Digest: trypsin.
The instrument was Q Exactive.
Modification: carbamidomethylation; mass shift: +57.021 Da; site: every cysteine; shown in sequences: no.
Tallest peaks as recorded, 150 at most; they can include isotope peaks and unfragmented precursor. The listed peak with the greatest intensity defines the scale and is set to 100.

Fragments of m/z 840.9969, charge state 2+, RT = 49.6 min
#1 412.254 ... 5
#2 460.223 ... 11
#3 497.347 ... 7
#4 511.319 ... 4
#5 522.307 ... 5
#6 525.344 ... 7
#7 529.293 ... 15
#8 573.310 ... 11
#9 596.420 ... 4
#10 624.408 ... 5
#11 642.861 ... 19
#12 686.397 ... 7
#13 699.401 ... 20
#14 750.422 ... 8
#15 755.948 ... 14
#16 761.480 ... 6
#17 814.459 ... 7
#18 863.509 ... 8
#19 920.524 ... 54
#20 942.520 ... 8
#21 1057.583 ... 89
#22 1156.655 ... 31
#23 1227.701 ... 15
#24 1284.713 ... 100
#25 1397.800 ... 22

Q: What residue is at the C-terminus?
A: Arginine (R).

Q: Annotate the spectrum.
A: a6 at 497.347; y4 at 522.307; b6 at 525.344; y9^2 at 529.293; a7 at 596.420; b7 at 624.408; y12^2 at 642.861; y13^2 at 699.401; y6 at 750.422; y14^2 at 755.948; b8 at 761.480; y7 at 863.509; y8 at 920.524; y9 at 1057.583; y10 at 1156.655; y11 at 1227.701; y12 at 1284.713; y13 at 1397.800

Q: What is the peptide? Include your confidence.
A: {"GILLGAVHGIVESLFR": "99%"}

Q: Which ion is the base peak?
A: That's y12 at m/z 1284.713, in other words the last 12 residues (GAVHGIVESLFR), charge 1+.

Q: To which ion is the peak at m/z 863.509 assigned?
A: What appears at m/z 863.509 is y7, namely the last 7 residues (IVESLFR), charge 1+.